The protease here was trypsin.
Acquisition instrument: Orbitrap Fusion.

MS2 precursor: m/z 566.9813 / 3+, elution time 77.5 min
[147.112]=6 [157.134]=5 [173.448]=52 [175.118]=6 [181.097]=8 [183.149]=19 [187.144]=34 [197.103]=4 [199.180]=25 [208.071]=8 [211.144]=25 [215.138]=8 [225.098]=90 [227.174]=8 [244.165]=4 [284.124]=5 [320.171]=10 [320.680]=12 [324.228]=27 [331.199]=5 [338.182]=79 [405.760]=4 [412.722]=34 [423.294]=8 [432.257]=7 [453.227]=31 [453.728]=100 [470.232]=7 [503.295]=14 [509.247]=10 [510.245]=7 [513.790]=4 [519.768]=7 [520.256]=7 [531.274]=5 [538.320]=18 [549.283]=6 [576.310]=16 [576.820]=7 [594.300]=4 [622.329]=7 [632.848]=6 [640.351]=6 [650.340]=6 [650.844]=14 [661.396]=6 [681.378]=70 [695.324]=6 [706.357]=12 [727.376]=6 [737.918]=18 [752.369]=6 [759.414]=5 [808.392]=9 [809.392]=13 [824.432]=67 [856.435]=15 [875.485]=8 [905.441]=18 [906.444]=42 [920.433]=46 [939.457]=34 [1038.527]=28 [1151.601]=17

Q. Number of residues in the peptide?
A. 16 residues long.

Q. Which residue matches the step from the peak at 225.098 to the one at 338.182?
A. The gap comes to 113.084. The residue that fits is leucine or isoleucine (L/I), residue mass 113.084.

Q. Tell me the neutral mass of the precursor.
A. In daltons, 1697.922, from (m/z − 1.00728) × 3.

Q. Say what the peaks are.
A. [(175.12, "y1 +R"), (432.26, "y4 +TGV"), (503.30, "y5 +A"), (640.35, "y6 +H"), (320.68, "y6(2+)"), (727.38, "y7 +S"), (824.43, "y8 +P"), (412.72, "y8(2+)"), (939.46, "y9 +D"), (470.23, "y9(2+)"), (1038.53, "y10 +V"), (519.77, "y10(2+)"), (1151.60, "y11 +I"), (576.31, "y11(2+)"), (632.85, "y12(2+) +I"), (681.38, "y13(2+) +P"), (737.92, "y14(2+) +L"), (225.10, "b2 +SH"), (338.18, "b3 +L"), (661.40, "b6 +PII"), (875.49, "b8 +VD"), (320.17, "b3-H2O"), (197.10, "a2"), (183.15, "internal LP-CO"), (199.18, "internal II-CO"), (211.14, "internal LP"), (227.17, "internal II"), (324.23, "internal LPI"), (423.29, "internal PIIV"), (538.32, "internal PIIVD")]

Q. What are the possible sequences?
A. SHLPIIVDPSHATGVR (99%)

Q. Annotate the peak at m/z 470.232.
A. mz=470.232; ion=y9(2+); description=the last 9 residues (DPSHATGVR), charge 2+

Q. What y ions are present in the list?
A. y1, y4, y5, y6, y7, y8, y9, y10, y11, y12, y13 and y14.

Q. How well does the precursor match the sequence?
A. The theoretical value, m/z 566.9810, yields a relative error of +0.5 ppm.